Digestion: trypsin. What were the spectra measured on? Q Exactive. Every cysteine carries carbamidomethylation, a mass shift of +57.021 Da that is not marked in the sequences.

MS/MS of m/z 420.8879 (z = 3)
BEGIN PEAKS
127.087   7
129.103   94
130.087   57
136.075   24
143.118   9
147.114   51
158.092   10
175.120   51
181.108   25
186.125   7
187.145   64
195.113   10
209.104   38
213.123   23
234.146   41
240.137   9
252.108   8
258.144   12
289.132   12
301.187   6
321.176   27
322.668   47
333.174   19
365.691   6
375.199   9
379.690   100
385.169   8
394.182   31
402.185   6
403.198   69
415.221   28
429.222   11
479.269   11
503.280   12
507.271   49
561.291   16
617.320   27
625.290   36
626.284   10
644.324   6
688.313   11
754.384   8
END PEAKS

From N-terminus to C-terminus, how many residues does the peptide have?
12 amino acid residues.

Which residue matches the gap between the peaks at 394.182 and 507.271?
The gap equals 113.089 and corresponds to leucine or isoleucine (L/I), which has a residue mass of 113.084.

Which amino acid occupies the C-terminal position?
Lysine, symbol K.

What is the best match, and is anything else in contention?
HAQGIHNVAGEK
Posterior probability: 99%

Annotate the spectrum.
- 147.114: y1
- 333.174: y3
- 503.280: y5
- 617.320: y6
- 754.384: y7
- 375.199: y11^3
- 209.104: b2
- 394.182: b4
- 507.271: b5
- 644.324: b6
- 322.668: b6^2
- 379.690: b7^2
- 429.222: b8^2
- 129.103: y1-H2O
- 130.087: y1-NH3
- 258.144: y2-H2O
- 181.108: a2
- 479.269: a5
- 252.108: int HN